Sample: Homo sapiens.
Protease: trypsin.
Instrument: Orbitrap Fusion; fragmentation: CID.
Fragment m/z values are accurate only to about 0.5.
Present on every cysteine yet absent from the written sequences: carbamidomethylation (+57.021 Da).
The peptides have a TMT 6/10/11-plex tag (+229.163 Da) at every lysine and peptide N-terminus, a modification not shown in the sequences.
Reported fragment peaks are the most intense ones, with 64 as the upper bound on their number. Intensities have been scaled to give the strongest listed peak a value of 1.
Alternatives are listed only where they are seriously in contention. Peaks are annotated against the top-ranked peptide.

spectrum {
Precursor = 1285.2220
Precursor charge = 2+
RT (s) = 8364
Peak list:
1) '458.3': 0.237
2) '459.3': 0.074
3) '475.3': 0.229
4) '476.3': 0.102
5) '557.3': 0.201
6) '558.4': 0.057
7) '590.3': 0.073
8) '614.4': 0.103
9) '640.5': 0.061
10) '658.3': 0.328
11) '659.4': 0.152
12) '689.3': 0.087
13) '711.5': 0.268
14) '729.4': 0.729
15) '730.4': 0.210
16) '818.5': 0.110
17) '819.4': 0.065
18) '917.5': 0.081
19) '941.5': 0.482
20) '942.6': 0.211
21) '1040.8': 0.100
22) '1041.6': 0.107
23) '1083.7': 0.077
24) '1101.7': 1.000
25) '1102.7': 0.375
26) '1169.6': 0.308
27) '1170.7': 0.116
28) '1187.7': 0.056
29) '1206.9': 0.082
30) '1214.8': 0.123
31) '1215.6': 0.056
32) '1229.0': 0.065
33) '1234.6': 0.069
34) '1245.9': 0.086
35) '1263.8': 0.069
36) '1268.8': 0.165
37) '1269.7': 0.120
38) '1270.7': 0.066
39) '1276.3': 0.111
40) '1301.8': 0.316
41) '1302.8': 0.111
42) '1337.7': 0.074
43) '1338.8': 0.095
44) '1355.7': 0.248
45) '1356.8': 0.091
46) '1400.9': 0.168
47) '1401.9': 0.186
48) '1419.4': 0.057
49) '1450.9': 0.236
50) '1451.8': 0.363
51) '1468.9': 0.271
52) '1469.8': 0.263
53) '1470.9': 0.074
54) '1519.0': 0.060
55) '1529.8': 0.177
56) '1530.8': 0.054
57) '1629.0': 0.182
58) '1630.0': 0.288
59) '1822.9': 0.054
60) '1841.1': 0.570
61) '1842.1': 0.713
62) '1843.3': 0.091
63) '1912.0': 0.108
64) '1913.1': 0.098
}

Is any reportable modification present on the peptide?
No modifications to list.

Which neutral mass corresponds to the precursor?
2568.429 Da, found by subtracting 1.00728 from the m/z and multiplying the difference by 2.

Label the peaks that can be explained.
458.3 [b2+]; 459.3 [b2+ isotope]; 475.3 [y2+]; 557.3 [b3+]; 558.4 [b3+ isotope]; 590.3 [y3+]; 640.5 [b4-H2O+]; 658.3 [b4+]; 659.4 [b4+ isotope]; 689.3 [y4+]; 711.5 [b5-H2O+]; 729.4 [b5+]; 730.4 [b5+ isotope]; 818.5 [y5+]; 819.4 [y5+ isotope]; 917.5 [y6+]; 941.5 [b7+]; 942.6 [b7+ isotope]; 1083.7 [y8-H2O+]; 1101.7 [y8+]; 1102.7 [y8+ isotope]; 1169.6 [b9+]; 1170.7 [b9+ isotope]; 1214.8 [y9+]; 1215.6 [y9+ isotope]; 1268.8 [b10+]; 1269.7 [b10+ isotope]; 1276.3 [prec-H2O++]; 1301.8 [y10+]; 1302.8 [y10+ isotope]; 1337.7 [b11-H2O+]; 1355.7 [b11+]; 1356.8 [b11+ isotope]; 1400.9 [y11+]; 1450.9 [b12-H2O+]; 1468.9 [b12+]; 1469.8 [b12+ isotope]; 1529.8 [y12+]; 1530.8 [y12+ isotope]; 1629.0 [y13+]; 1822.9 [y15-H2O+]; 1841.1 [y15+]; 1842.1 [y15+ isotope]; 1912.0 [y16+]; 1913.1 [y16+ isotope]

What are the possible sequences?
VEVTAPDVEVSLPSVEVDVK [99%]

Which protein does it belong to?
Protein AHNAK2 (AHNAK2, Q8IVF2), residues 2270 to 2289.